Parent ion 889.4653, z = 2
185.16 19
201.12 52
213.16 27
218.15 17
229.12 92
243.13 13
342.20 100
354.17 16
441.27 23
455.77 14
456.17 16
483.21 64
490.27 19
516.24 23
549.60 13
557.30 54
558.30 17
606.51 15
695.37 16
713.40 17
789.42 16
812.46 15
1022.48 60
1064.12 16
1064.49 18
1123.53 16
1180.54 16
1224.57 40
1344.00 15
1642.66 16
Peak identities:
| m/z | ion |
|---|---|
| 695.37 | y_6 |
| 1022.48 | y_9 +PDD |
| 1123.53 | y_10 +T |
| 1224.57 | y_11 +T |
| 229.12 | b_2 +DI |
| 342.20 | b_3 +L |
| 441.27 | b_4 +V |
| 201.12 | a_2 |
| 185.16 | internal LV-CO |
| 213.16 | internal LV |
| 456.17 | internal PDDQ |
Best match: DILVITTPDDQSSFVK
Conf.: 0.90
PTMs: none; Monoisotopic mass: 1776.9145 Da; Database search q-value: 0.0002; From protein: Glucose-1-phosphate thymidylyltransferase (rfbA, Q8KFM1); Residues: 48-63; Precursor neutral mass: 1776.916 Da; Residues whose order the peaks leave open: D1-I2, P8-D10, Q11-K16

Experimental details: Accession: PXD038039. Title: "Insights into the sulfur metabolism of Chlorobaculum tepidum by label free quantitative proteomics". The sample is from Chlorobaculum tepidum TLS. Experimental condition: material: extracellular sulfur globules; time: 20 hours post incubation. Digestion enzyme: trypsin. The peptide ions were fragmented by HCD.